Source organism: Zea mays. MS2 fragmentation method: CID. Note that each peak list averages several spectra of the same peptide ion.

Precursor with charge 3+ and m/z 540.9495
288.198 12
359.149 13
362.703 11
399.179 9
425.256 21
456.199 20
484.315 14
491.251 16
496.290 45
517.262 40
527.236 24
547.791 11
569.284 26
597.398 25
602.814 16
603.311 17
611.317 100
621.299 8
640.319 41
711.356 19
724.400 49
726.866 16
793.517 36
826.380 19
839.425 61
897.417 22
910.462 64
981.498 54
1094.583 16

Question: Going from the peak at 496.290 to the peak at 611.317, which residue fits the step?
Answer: The interval measures 115.027 and matches aspartate (D), residue mass 115.027.

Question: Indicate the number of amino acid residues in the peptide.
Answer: Peptide length = 15 residues.

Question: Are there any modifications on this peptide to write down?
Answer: No modification to report.

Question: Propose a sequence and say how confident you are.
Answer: APTEQLAADLDAHIR (confident, 99%)

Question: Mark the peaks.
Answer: y5 at 611.317, y8 at 910.462, y7 at 839.425, y9 at 981.498, y6 at 724.400, y4 at 496.290, b6 at 640.319, y14^3 at 517.262, int(PTEQL) at 569.284, b5 at 527.236, b9 at 897.417, y3 at 425.256, int(PTEQ) at 456.199, b7 at 711.356, y11-NH3^2 at 603.311, y13^2 at 726.866, y11-H2O^2 at 602.814, y10 at 1094.583, y9^2 at 491.251, int(TEQ) at 359.149, y2 at 288.198, y10^2 at 547.791, y6^2 at 362.703, b4 at 399.179